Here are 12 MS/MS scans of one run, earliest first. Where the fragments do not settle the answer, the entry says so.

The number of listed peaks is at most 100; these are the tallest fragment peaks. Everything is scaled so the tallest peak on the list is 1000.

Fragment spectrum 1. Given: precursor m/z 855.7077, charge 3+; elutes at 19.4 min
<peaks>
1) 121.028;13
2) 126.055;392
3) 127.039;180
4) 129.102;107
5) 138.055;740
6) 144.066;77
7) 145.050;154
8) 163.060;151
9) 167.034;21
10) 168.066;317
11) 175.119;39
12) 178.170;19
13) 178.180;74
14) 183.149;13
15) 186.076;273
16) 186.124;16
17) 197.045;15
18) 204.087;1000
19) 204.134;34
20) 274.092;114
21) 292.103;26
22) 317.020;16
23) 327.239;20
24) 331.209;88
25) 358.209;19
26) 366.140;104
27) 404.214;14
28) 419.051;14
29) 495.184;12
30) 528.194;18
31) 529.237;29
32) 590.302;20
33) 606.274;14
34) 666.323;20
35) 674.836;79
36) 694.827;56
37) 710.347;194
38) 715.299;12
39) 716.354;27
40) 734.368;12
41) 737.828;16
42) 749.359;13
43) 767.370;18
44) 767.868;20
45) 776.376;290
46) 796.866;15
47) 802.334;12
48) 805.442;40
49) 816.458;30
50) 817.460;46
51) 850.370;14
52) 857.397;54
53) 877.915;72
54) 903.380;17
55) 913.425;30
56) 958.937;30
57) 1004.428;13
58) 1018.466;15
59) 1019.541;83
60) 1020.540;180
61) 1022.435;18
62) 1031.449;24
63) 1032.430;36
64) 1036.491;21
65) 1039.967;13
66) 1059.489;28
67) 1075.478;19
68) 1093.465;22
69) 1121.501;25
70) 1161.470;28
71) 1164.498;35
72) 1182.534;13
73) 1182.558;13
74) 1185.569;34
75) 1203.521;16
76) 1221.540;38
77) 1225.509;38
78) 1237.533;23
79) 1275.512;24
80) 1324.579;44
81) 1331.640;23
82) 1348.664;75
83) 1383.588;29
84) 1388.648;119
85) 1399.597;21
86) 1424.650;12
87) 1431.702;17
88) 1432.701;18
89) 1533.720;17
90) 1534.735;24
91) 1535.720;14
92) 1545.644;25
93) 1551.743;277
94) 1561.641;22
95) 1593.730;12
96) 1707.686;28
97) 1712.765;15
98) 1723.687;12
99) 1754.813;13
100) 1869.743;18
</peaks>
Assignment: KVVSNNC[Carbamidomethyl]TDGVR plus an N-glycan near 1216 Da; its composition is open - 0.90
Annotation: {"138.055": "HexNAc fragment", "144.066": "HexNAc fragment", "168.066": "HexNAc-2H2O", "175.119": "y1", "186.076": "HexNAc-H2O", "204.087": "HexNAc", "327.239": "b3", "331.209": "y3", "366.140": "HexHexNAc", "528.194": "Hex2HexNAc", "529.237": "b10-H2O^2+", "674.836": "Y0^2+", "776.376": "Y1^2+", "877.915": "Y2^2+", "958.937": "Y3^2+", "1004.428": "y9-H2O", "1018.466": "b9", "1022.435": "y9", "1039.967": "Y4^2+", "1075.478": "b10", "1121.501": "y10", "1348.664": "Y0", "1551.743": "Y1", "1754.813": "Y2"}

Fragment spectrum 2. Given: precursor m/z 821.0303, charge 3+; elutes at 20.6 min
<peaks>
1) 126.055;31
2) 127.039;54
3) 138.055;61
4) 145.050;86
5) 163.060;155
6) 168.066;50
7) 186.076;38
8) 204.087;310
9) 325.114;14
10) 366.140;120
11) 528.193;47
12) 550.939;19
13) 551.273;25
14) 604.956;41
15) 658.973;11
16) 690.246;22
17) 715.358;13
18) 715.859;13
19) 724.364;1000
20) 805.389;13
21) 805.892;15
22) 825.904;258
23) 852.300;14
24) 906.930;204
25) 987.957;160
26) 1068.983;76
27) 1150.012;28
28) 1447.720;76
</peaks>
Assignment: no confident match

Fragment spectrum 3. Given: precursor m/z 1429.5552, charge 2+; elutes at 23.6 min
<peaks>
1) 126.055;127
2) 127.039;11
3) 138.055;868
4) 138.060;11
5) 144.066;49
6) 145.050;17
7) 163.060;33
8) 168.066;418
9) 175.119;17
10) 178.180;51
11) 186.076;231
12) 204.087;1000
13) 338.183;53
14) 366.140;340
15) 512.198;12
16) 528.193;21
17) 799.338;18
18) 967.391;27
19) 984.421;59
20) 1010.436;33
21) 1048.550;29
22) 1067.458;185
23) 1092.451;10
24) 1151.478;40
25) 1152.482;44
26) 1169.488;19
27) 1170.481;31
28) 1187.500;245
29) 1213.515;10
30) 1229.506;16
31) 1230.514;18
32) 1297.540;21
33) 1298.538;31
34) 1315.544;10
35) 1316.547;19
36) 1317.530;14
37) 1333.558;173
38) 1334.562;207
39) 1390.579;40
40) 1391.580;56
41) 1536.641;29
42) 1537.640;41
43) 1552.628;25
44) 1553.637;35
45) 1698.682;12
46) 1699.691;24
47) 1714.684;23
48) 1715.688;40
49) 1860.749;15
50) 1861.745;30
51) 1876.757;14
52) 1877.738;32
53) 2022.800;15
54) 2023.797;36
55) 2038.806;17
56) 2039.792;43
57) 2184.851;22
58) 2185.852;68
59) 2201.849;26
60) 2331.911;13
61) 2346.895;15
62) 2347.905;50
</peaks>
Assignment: NASNMEYR plus an N-glycan near 1874 Da; its composition is open - 0.90
Annotation: {"138.055": "HexNAc fragment", "144.066": "HexNAc fragment", "168.066": "HexNAc-2H2O", "175.119": "y1", "186.076": "HexNAc-H2O", "204.087": "HexNAc", "338.183": "y2", "366.140": "HexHexNAc", "512.198": "HexHexNAcFuc", "528.193": "Hex2HexNAc", "799.338": "y6", "984.421": "Y0", "1187.500": "Y1", "1333.558": "Y1+Fuc", "1334.562": "Y1+Fuc M+1", "1390.579": "Y2", "1391.580": "Y2 M+1", "1536.641": "Y2+Fuc", "1537.640": "Y2+Fuc M+1", "1552.628": "Y3", "1553.637": "Y3 M+1", "1714.684": "Y4", "1715.688": "Y4 M+1", "1876.757": "Y5"}

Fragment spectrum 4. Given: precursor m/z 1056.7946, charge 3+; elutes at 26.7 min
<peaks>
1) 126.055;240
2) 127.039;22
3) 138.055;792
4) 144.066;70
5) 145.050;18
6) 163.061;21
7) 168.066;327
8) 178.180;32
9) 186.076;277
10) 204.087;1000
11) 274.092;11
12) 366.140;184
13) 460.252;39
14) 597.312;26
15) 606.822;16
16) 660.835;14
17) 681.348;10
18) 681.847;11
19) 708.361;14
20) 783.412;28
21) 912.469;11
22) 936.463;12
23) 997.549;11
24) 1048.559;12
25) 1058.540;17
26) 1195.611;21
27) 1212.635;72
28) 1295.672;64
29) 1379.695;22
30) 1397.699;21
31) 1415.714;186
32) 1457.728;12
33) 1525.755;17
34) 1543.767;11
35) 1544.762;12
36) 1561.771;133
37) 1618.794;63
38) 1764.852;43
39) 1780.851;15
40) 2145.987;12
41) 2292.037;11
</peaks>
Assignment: NTTISVHPSTR, glycosylated (about 1956 Da of glycan, composition uncertain) - 0.90
Annotation: {"138.055": "HexNAc fragment", "144.066": "HexNAc fragment", "168.066": "HexNAc-2H2O", "186.076": "HexNAc-H2O", "204.087": "HexNAc", "366.140": "HexHexNAc", "460.252": "y4", "597.312": "y5", "606.822": "Y0^2+", "708.361": "Y1^2+", "783.412": "y7", "997.549": "y9", "1212.635": "Y0", "1415.714": "Y1", "1561.771": "Y1+Fuc", "1618.794": "Y2", "1764.852": "Y2+Fuc", "1780.851": "Y3"}

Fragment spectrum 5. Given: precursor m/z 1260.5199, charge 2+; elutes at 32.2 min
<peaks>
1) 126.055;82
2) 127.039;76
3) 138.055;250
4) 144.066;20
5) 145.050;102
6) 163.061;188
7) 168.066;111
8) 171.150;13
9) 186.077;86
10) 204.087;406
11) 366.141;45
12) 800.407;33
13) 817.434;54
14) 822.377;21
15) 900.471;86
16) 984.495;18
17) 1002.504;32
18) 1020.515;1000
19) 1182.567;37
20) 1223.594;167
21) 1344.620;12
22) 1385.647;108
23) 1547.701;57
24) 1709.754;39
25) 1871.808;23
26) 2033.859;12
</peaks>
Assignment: not identified

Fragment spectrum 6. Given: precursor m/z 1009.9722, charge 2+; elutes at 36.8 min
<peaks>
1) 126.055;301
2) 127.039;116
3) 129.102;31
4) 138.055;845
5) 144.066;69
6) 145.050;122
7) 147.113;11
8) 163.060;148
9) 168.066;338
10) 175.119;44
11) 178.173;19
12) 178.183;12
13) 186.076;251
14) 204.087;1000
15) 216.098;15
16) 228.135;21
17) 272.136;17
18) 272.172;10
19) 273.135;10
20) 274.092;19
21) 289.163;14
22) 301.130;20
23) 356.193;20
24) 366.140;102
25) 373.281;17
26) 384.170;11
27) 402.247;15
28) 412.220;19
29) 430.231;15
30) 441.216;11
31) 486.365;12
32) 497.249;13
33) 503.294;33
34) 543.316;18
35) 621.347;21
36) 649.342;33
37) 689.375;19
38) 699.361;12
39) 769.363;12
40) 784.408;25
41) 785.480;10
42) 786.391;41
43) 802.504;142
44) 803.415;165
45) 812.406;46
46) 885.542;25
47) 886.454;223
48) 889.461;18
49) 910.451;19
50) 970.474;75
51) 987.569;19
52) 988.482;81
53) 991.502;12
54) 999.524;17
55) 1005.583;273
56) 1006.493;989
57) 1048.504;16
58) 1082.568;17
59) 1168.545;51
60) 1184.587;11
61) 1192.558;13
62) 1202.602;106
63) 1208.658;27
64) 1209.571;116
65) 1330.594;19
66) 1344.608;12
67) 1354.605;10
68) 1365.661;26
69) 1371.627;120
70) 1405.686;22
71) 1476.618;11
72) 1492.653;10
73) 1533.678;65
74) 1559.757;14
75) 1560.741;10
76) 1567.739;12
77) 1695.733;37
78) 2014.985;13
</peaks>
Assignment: N[Glycan:HexNAc2Hex5]TTILLK - 0.90
Molecular formula: C82H143N11O46
Matched intensity: 48%
Annotation: {"129.102": "y1-H2O", "138.055": "HexNAc fragment", "144.066": "HexNAc fragment", "147.113": "y1", "168.066": "HexNAc-2H2O", "186.076": "HexNAc-H2O", "204.087": "HexNAc", "216.098": "b2", "366.140": "HexHexNAc", "373.281": "y3", "412.220": "b4-H2O", "430.231": "b4", "486.365": "y4", "503.294": "Y1^2+", "543.316": "b5", "802.504": "Y0", "1005.583": "Y1", "1208.658": "Y2"}

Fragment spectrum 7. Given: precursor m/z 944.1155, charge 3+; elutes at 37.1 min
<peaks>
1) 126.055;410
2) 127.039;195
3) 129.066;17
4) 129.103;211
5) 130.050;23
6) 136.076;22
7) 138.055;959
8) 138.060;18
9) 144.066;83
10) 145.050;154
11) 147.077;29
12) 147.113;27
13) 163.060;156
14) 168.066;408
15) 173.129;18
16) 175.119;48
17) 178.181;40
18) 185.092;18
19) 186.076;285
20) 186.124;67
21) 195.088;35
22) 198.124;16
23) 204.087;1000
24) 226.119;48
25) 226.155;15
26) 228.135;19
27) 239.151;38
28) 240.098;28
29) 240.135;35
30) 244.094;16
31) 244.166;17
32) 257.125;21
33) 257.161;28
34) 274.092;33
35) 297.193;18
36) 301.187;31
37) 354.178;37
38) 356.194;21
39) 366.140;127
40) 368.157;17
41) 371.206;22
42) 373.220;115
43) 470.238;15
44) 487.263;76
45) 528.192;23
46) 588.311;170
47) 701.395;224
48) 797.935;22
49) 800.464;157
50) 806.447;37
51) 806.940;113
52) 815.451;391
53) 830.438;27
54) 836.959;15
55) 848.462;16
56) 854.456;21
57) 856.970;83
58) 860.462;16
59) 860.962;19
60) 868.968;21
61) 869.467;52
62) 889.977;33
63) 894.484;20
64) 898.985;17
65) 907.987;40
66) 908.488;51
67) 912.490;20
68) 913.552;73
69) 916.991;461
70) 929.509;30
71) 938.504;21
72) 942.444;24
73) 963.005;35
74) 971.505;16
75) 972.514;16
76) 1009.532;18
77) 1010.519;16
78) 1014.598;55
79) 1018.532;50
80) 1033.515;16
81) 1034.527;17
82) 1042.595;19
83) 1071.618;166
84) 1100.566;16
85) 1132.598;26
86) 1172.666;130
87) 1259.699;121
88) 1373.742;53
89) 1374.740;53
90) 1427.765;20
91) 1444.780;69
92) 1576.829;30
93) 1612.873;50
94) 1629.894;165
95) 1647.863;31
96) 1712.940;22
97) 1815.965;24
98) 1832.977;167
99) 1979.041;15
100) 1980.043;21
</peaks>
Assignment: GKAN[Glycan:HexNAc2Hex4Fuc1]STGTLVITNPTR - 0.90
Molecular formula: C114H196N24O58
Matched intensity: 70%
Annotation: {"138.055": "HexNAc fragment", "144.066": "HexNAc fragment", "168.066": "HexNAc-2H2O", "175.119": "y1", "186.076": "HexNAc-H2O", "186.124": "b2", "204.087": "HexNAc", "239.151": "b3-H2O", "240.135": "b3-NH3", "257.161": "b3", "354.178": "b4-NH3", "356.194": "y3-NH3", "366.140": "HexHexNAc", "371.206": "b4", "373.220": "y3", "470.238": "y4-NH3", "487.263": "y4", "528.192": "Hex2HexNAc", "588.311": "y5", "701.395": "y6", "800.464": "y7", "815.451": "Y0^2+", "830.438": "b9", "913.552": "y8", "916.991": "Y1^2+", "929.509": "b10", "1014.598": "y9", "1018.532": "Y2^2+", "1042.595": "b11", "1071.618": "y10", "1172.666": "y11", "1259.699": "y12", "1373.742": "y13", "1374.740": "y13 M+1", "1427.765": "y14-NH3", "1444.780": "y14", "1629.894": "Y0", "1832.977": "Y1", "1979.041": "Y1+Fuc", "1980.043": "Y1+Fuc M+1"}

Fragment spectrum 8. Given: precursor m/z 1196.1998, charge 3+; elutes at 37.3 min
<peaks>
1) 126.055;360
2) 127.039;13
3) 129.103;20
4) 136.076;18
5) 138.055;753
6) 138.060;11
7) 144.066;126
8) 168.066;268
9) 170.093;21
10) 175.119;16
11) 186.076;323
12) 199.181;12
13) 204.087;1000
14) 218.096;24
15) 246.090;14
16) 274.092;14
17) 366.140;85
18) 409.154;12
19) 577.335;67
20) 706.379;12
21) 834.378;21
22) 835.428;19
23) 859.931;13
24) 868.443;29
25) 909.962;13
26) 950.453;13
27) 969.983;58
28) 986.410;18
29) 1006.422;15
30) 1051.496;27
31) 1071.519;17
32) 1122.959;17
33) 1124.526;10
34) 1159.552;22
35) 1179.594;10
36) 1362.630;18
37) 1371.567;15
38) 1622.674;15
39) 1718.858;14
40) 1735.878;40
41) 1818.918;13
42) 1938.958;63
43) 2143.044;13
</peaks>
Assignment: IISENKTDEEPGYIK, glycosylated (about 1851 Da of glycan, composition uncertain) - 0.90
Annotation: {"129.103": "y1-H2O", "136.076": "imm. Y", "138.055": "HexNAc fragment", "144.066": "HexNAc fragment", "168.066": "HexNAc-2H2O", "186.076": "HexNAc-H2O", "199.181": "a2", "204.087": "HexNAc", "366.140": "HexHexNAc", "577.335": "y5", "706.379": "y6", "835.428": "y7", "868.443": "Y0^2+", "950.453": "y8", "969.983": "Y1^2+", "1051.496": "y9", "1071.519": "Y2^2+", "1159.552": "b10", "1179.594": "y10", "1735.878": "Y0", "1938.958": "Y1"}

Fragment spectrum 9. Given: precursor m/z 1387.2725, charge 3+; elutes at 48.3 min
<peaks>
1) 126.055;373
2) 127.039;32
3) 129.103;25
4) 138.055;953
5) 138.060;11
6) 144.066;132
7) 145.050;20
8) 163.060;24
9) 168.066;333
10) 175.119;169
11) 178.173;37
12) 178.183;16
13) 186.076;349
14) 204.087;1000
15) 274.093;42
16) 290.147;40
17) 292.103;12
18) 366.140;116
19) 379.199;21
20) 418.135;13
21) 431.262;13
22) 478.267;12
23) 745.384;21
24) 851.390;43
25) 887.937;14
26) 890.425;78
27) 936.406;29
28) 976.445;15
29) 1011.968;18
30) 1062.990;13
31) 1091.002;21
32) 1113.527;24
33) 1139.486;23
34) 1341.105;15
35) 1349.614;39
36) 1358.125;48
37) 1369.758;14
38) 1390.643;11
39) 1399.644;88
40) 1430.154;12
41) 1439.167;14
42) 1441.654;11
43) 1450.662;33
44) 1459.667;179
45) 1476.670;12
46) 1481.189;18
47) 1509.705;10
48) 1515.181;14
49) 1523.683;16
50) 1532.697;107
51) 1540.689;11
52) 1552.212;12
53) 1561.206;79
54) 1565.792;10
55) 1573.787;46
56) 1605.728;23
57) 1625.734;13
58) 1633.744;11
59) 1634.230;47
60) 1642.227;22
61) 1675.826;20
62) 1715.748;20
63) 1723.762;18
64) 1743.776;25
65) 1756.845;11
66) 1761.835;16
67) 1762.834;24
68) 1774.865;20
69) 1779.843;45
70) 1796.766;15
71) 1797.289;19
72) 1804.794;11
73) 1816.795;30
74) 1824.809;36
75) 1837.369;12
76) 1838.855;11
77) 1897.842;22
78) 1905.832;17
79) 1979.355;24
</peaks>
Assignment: IGSYNGTAGDSLSYHQGRPFSTEDR carrying about 1445 Da of N-glycan of unsettled composition - 0.90
Annotation: {"138.055": "HexNAc fragment", "144.066": "HexNAc fragment", "168.066": "HexNAc-2H2O", "175.119": "y1", "186.076": "HexNAc-H2O", "204.087": "HexNAc", "290.147": "y2", "366.140": "HexHexNAc", "851.390": "y7", "890.425": "y15^2+", "936.406": "b10", "976.445": "y17^2+", "1011.968": "y18^2+", "1091.002": "y20^2+", "1358.125": "Y0^2+", "1459.667": "Y1^2+", "1523.683": "b15", "1532.697": "Y1+Fuc^2+", "1561.206": "Y2^2+", "1634.230": "Y2+Fuc^2+", "1642.227": "Y3^2+", "1761.835": "y15-H2O", "1762.834": "y15-H2O M+1", "1779.843": "y15"}

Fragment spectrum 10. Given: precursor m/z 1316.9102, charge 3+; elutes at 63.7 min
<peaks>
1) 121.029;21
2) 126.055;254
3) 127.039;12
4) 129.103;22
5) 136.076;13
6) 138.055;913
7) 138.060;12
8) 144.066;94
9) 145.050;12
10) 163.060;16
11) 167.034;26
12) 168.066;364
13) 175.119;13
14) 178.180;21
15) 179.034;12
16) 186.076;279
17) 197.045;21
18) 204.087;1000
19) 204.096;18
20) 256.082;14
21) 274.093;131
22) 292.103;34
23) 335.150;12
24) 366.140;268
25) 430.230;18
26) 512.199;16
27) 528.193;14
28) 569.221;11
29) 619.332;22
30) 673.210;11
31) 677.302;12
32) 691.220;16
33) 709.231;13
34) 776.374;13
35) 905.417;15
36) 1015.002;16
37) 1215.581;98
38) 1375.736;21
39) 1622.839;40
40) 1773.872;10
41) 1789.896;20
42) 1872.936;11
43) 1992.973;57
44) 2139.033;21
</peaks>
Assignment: FLNVTPNVEVNVEC[Carbamidomethyl]R, glycosylated (about 2159 Da of glycan, composition uncertain) - 0.90
Annotation: {"138.055": "HexNAc fragment", "144.066": "HexNAc fragment", "168.066": "HexNAc-2H2O", "175.119": "y1", "186.076": "HexNAc-H2O", "204.087": "HexNAc", "335.150": "y2", "366.140": "HexHexNAc", "512.199": "HexHexNAcFuc", "528.193": "Hex2HexNAc", "677.302": "y5", "776.374": "y6", "905.417": "y7", "1215.581": "y10", "1789.896": "Y0", "1992.973": "Y1", "2139.033": "Y1+Fuc"}

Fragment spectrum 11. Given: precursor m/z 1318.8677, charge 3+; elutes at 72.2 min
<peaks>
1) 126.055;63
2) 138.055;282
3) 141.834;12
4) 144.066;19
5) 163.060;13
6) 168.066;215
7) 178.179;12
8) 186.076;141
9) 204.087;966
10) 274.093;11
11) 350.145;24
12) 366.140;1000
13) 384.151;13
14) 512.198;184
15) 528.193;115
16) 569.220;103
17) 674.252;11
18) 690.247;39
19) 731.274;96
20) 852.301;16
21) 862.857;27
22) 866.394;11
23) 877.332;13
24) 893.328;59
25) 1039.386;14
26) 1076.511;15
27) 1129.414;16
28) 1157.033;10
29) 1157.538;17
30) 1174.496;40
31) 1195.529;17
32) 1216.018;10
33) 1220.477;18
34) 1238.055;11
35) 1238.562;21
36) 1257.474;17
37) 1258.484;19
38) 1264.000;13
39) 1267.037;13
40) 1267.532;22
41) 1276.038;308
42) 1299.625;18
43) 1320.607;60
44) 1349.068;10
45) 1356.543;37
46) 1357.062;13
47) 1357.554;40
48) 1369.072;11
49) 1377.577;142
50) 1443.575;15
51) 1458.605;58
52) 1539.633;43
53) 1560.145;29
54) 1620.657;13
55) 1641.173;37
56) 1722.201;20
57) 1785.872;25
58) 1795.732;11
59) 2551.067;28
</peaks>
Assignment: DEGDYFC[Carbamidomethyl]ELQVSGANPM[Oxidation]SSNK carrying about 1591 Da of N-glycan of unsettled composition - 0.90
Annotation: {"138.055": "HexNAc fragment", "144.066": "HexNAc fragment", "168.066": "HexNAc-2H2O", "186.076": "HexNAc-H2O", "204.087": "HexNAc", "366.140": "HexHexNAc", "512.198": "HexHexNAcFuc", "528.193": "Hex2HexNAc", "1129.414": "b9", "1257.474": "b10", "1258.484": "b10 M+1", "1356.543": "b11", "1357.062": "Y1+Fuc^2+", "1357.554": "Y1+Fuc^2+ M+1", "1443.575": "b12", "1458.605": "Y2+Fuc^2+"}

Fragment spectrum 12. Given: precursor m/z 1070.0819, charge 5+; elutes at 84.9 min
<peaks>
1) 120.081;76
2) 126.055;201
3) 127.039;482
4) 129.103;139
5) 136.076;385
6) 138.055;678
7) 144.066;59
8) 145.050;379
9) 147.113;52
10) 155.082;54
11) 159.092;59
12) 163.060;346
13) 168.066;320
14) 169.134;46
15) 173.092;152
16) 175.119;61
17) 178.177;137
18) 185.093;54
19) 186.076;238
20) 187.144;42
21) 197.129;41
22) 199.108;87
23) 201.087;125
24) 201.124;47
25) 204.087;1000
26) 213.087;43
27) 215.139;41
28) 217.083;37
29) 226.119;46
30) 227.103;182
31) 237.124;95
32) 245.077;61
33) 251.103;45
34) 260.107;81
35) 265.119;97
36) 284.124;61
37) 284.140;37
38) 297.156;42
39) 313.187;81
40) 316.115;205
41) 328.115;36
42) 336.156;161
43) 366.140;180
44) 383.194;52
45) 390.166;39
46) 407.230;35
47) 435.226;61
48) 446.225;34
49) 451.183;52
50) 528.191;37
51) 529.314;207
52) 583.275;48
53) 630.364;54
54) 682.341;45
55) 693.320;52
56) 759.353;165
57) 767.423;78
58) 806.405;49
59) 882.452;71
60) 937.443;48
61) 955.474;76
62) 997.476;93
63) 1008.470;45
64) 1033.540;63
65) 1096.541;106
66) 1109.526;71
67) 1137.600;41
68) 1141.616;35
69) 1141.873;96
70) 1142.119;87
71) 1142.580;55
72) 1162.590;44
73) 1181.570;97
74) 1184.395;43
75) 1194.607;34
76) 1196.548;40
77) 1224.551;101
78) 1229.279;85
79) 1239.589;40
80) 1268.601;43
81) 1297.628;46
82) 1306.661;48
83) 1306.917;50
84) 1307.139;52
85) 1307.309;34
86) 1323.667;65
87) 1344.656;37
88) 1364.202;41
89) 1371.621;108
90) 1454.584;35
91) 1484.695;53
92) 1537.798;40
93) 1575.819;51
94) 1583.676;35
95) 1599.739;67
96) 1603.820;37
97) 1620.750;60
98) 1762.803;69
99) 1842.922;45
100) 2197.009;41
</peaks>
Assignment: not identified

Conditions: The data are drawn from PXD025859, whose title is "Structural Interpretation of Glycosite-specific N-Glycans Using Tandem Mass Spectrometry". Conditions of this sample: organism: Mus musculus; material: brain; treatment: untreated; extract: MAX glycopeptide enrichment. Proteins were subjected to digestion with trypsin. How were the spectra acquired? On Orbitrap Fusion Lumos, using HCD.